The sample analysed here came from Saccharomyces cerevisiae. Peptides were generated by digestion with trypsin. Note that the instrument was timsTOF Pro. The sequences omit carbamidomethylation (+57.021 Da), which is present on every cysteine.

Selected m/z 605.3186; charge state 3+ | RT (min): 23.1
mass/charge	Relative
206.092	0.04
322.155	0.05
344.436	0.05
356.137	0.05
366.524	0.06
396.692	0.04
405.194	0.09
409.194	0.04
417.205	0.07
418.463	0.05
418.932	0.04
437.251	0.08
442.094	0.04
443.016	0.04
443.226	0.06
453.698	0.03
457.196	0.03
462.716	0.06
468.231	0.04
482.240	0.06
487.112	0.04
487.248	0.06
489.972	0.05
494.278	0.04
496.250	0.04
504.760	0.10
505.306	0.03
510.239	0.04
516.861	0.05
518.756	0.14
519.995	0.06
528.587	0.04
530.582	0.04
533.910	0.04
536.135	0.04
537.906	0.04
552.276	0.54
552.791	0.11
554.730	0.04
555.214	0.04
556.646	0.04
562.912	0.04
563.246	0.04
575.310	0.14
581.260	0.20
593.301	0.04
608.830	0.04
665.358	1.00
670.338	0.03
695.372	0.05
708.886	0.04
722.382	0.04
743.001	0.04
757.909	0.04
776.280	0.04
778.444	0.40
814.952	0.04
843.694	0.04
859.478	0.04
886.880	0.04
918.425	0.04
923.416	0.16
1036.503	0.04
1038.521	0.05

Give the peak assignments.
y3 (437.251), y4 (552.276), y5 (665.358), y6 (778.444), b5 (581.260), b7^2 (405.194), b8 (923.416), b9 (1036.503), b9^2 (518.756), y8-H2O^2 (494.278), y10-NH3^2 (608.830), y12-NH3^2 (722.382), b5-H2O (563.246), b8-NH3^2 (453.698), b9-NH3^2 (510.239)

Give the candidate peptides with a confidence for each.
  TDHLNLDNLLIDVYR - 0.99